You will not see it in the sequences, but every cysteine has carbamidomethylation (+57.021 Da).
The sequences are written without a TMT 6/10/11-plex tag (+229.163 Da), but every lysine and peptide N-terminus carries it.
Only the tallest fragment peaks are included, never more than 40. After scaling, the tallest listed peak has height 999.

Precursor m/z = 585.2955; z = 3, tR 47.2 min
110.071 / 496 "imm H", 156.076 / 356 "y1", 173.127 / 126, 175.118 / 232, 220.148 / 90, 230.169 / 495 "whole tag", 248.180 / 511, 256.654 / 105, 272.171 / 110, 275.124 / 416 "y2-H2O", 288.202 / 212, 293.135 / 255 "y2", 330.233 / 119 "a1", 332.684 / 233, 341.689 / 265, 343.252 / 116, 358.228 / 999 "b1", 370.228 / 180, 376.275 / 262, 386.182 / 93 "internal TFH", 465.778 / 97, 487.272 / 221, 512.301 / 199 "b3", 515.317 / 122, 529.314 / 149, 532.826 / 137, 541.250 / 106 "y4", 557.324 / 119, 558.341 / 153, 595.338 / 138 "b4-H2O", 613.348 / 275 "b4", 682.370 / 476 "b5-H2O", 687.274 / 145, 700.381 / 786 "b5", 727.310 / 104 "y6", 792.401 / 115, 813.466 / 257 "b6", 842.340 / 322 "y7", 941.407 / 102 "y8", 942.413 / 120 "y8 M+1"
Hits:
1. QPGTSLVDADTFHH 99%
Modified residues: only the fixed ones
Monoisotopic mass: 1752.8634 Da
Explained intensity: 62%
Precursor neutral mass: 1752.865 Da
Cleavage: one end was not made by the enzyme
Order not shown by the fragments: P2-G3, A9-D10, T11-F12

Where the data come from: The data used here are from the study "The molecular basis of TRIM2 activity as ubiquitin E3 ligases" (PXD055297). Species in the dataset: Homo sapiens and Mus musculus. Experimental condition: method: TMT isobaric labelling, high pH reversed-phase fractionation, nanoLC-MS/MS DDA; fraction: fraction 7. Peptides were produced with trypsin as the protease. Method used for fragmentation: HCD.